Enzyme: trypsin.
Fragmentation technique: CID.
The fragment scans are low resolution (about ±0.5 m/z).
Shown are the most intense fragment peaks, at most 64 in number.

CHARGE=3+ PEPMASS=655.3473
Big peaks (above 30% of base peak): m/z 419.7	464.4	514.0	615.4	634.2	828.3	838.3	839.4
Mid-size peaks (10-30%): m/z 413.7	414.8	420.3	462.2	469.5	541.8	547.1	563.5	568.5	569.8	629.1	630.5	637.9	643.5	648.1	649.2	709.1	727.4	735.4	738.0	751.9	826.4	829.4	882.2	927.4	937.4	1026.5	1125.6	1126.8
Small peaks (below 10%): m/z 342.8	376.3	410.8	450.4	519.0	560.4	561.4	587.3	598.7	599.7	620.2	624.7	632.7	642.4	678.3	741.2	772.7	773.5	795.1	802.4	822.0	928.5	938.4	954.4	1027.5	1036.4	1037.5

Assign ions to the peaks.
b9(2+)	615.4
y7	735.4
b6	826.4
b8(2+)	541.8
y6	648.1
b5	727.4
y8	882.2
y10(2+)	569.8
b12(2+)	751.9
y4	462.2
b14-18(2+)	822.0
b7	954.4
b11-18(2+)	678.3

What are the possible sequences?
[+229.1629]-IGDVLVQQFSGETGER
Match probability: 99%

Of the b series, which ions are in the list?
b5, b6, b7, b8, b9 and b12.